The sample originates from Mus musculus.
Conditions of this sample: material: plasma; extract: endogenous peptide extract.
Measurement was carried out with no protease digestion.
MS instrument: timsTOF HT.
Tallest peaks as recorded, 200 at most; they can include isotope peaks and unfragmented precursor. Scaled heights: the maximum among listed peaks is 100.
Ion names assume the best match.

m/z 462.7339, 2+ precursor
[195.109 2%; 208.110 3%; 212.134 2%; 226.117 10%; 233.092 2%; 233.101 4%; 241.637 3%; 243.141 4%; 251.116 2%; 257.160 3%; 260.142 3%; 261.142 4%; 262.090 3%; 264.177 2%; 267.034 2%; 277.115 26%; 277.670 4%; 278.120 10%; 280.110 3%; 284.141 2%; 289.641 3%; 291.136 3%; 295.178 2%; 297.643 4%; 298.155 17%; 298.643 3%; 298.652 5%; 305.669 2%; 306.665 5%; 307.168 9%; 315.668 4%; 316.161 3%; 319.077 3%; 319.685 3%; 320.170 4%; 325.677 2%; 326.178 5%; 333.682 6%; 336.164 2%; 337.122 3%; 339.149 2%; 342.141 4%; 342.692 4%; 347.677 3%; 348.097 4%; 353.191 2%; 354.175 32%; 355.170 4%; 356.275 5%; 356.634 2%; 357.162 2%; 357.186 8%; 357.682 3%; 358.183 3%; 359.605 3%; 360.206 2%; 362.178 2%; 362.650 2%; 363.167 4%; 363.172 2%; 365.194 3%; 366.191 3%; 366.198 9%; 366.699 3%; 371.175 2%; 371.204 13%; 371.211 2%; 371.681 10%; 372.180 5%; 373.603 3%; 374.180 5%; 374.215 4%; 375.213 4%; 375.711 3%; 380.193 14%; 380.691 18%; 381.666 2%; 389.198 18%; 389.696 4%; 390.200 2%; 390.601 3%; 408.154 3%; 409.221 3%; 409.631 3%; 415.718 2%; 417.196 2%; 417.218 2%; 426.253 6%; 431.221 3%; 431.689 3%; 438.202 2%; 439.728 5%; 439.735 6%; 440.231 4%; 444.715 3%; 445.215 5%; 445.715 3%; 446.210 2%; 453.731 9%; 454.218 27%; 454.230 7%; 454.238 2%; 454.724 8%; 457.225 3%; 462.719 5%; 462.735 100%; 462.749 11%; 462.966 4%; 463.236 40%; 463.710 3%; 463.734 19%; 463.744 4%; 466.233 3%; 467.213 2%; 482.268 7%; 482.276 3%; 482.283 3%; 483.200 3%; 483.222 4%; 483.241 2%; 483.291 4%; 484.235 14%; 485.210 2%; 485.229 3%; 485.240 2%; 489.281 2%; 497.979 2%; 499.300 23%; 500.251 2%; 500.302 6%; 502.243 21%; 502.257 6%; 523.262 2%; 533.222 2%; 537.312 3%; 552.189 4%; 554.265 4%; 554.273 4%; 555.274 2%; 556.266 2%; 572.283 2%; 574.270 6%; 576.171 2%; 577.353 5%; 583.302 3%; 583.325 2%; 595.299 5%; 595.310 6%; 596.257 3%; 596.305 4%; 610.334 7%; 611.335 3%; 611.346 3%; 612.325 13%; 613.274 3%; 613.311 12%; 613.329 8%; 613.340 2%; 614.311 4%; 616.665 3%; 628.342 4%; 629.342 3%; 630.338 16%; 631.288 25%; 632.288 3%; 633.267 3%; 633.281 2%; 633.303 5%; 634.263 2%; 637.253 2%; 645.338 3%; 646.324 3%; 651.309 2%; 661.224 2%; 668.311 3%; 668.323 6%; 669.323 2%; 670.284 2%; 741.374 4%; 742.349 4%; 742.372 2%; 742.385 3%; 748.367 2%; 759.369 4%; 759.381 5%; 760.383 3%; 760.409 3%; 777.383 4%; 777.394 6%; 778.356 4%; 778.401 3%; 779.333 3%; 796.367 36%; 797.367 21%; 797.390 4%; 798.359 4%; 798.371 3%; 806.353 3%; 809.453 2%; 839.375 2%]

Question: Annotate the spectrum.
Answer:
554.265,y4
668.311,y5
796.367,y7
257.160,b3
371.204,b4
499.300,b5
630.338,b6
315.668,b6 2+
759.381,b7
380.193,b7 2+
277.115,y2-H2O
408.154,y3-H2O
778.356,y7-H2O
779.333,y7-NH3
353.191,b4-H2O
354.175,b4-NH3
482.268,b5-NH3
241.637,b5-NH3 2+
612.325,b6-H2O
613.311,b6-NH3
306.665,b6-H2O 2+
741.374,b7-H2O
742.349,b7-NH3
371.681,b7-NH3 2+
453.731,parent-H2O 2+
454.218,parent-NH3 2+
462.735,parent 2+
278.120,y2-H2O isotope
372.180,b7-NH3 2+ isotope
454.230,parent-H2O 2+ isotope
463.236,parent 2+ isotope
463.734,parent 2+ 2nd isotope
500.302,b5 isotope
613.329,b6-H2O isotope
614.311,b6-NH3 isotope
742.372,b7-H2O isotope
760.383,b7 isotope
797.367,y7 isotope
798.371,y7 2nd isotope

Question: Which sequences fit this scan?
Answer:
1. KGANKMEF 99%

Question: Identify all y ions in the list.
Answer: y4, y5 and y7.

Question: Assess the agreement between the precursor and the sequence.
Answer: The expected m/z is 462.7340, making the error -0.3 ppm.

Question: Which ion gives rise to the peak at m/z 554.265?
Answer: m/z: 554.265 | Ion: y4 | Description: the last 4 residues (KMEF), charge 1+

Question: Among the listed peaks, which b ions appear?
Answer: b3, b4, b5, b6 and b7.